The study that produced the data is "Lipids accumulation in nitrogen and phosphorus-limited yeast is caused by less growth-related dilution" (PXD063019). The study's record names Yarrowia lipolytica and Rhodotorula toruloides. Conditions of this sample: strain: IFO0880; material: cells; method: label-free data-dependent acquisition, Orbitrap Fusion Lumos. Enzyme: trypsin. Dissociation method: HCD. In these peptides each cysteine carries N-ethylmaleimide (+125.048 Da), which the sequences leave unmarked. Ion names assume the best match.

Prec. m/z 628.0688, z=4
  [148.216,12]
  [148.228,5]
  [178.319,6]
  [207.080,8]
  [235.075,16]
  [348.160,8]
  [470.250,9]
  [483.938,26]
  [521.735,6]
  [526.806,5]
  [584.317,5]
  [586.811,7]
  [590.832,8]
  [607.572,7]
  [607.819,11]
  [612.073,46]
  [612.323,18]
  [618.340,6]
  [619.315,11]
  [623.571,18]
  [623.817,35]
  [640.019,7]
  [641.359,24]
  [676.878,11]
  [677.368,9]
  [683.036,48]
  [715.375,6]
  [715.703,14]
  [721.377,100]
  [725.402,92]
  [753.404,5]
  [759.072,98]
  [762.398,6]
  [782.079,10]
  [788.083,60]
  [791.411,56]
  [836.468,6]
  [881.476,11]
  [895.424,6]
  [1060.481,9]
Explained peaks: y5 = 584.317, y9++ = 526.806, y10++ +Q = 590.832, y11++ +T = 641.359, y12++ +A = 676.878, y13++ +P = 725.402, y13+++ = 483.938, y16++ +PSQ = 881.476, y17+++ +R = 640.019, y18+++ +E = 683.036, y19+++ +D = 721.377, y20+++ +L = 759.072, y21+++ +S = 788.083, b2 +M(ox)S = 235.075, b3 +L = 348.160, b9 = 1060.481, b9-H2O++ = 521.735, a2 = 207.080, prec-CH4SO++++ = 612.073, prec-H2O++++ = 623.571, prec-NH3++++ = 623.817, prec-CH4SO++++ isotope = 612.323
Peptide: M(ox)SLDERPSQPATQQALRPPQSR
Posterior probability: 99%
Elemental formula: C103H173N35O36S
Monoisotopic mass: 2508.2503 Da
Error: -1.7 ppm
Intensity explained: 77%
Bond coverage: 12 of 21
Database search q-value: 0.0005